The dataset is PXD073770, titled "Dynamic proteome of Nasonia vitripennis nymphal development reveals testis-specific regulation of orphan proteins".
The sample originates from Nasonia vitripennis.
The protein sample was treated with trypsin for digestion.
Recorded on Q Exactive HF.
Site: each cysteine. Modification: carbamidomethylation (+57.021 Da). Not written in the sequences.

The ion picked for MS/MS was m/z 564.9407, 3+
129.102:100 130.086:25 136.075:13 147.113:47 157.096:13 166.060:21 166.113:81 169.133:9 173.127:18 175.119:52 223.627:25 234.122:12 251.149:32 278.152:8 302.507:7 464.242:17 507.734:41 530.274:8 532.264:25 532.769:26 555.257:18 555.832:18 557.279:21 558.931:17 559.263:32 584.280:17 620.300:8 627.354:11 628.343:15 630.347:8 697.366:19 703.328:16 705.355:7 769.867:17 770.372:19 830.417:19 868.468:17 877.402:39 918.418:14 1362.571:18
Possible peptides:
* MRIEVSNNTSDDRR, probability 90%
Modified residues: none; Calculated mass: 1691.8009 Da; Precursor error: -0.4 ppm; Share of listed intensity explained: 27%; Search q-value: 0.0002; Species: Nasonia vitripennis; Observed mass: 1691.800 Da; Residues the ladder does not order: M1-R2, I3-E4, V5-N7, N8-D11
Ions assigned: y1 at 175.119; y2(2+) at 166.113; y3(2+) at 223.627; y12(2+) at 703.328; b4 at 530.274; b7 at 830.417; precursor-H2O(3+) at 558.931; precursor-NH3(3+) at 559.263